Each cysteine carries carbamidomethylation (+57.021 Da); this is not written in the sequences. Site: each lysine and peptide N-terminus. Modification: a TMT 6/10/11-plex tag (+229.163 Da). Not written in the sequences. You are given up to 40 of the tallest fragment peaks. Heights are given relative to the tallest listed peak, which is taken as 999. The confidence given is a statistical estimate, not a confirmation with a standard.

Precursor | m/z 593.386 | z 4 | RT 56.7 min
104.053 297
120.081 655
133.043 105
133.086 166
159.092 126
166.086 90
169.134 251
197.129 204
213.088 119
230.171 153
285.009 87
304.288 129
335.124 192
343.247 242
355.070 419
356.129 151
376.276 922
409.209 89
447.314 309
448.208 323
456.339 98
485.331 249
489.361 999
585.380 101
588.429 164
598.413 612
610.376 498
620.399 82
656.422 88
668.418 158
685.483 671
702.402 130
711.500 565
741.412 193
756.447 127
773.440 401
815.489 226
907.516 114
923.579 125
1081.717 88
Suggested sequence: LAAIIPDPVVAPSIVPVLK, secure, 99%
Elemental formula: C108[13C]8H198N22[15N]2O27; Intensity explained: 49%; Bond coverage: 9 of 18; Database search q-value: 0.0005; Residues whose order the peaks leave open: L1-A3, P6-D7, P8-A11, P12-V15
Matched peaks: 376.276 y1; 489.361 y2; 588.429 y3; 685.483 y4; 1081.717 y8; 485.331 b3; 598.413 b4; 711.500 b5; 923.579 b7; 169.134 int. PV-CO; 197.129 int. PV; 213.088 int. PD; 409.209 int. PDPV; 230.171 whole tag

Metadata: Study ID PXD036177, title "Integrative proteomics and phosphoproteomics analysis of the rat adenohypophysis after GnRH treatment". Taxon: Rattus norvegicus. Sample conditions: material: adenohypophysis; multiplexed conditions: negative control and GnRH (gonadorelin) treated. Proteins were digested with trypsin. Peptides were fragmented with HCD and the spectra were recorded on Q Exactive HF.